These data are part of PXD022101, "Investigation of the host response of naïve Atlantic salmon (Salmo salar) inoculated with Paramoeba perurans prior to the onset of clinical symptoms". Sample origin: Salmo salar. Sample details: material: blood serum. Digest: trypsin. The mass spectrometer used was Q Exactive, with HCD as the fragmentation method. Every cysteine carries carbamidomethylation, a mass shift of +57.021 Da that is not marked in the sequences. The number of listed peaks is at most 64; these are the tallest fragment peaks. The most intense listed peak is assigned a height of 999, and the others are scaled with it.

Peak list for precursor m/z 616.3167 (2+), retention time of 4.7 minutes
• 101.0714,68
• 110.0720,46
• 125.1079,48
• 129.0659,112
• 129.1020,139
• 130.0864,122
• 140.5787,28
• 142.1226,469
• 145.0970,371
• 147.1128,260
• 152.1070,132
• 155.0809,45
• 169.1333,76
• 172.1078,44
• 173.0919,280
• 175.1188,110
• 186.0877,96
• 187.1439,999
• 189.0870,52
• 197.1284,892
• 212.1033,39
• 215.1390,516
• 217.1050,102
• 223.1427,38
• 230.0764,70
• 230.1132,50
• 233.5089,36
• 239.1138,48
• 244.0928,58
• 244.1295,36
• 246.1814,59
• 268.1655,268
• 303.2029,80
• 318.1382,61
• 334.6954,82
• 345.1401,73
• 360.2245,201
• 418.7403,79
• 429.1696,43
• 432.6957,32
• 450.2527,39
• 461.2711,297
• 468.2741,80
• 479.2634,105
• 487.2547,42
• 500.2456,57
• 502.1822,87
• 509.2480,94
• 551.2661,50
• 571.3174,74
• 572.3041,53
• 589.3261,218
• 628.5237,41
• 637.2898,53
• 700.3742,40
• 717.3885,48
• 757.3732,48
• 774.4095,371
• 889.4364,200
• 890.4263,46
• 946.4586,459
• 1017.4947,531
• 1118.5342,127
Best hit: ITAGDGQQTGGVK 0.99
Modified residues: none; Chemical formula: C50H86N16O20; Calculated monoisotopic mass: 1230.6204 Da; Error: -1.3 ppm; Matched intensity: 78%; Backbone bonds with an ion: 12 of 12; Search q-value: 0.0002; Observed mass: 1230.619 Da
Peak annotations:
  101.0714 Imm-Q
  129.0659 int AG
  129.1020 y(1)-H2O
  130.0864 y(1)-NH3
  145.0970 int TA-CO
  147.1128 y(1)
  155.0809 int TA-H2O
  173.0919 int TA
  186.0877 int GQ
  187.1439 a(2)
  197.1284 b(2)-H2O
  212.1033 int QT-H2O
  215.1390 b(2)
  230.0764 int GDG
  230.1132 int QT
  244.0928 int AGD
  246.1814 y(2)
  268.1655 b(3)-H2O
  303.2029 y(3)
  345.1401 int TAGD
  360.2245 y(4)
  429.1696 int DGQQ
  461.2711 y(5)
  500.2456 y(11)-H2O++
  509.2480 y(11)++
  551.2661 y(12)-NH3++
  571.3174 y(6)-H2O
  572.3041 y(6)-NH3
  589.3261 y(6)
  717.3885 y(7)
  774.4095 y(8)
  889.4364 y(9)
  946.4586 y(10)
  1017.4947 y(11)
  1118.5342 y(12)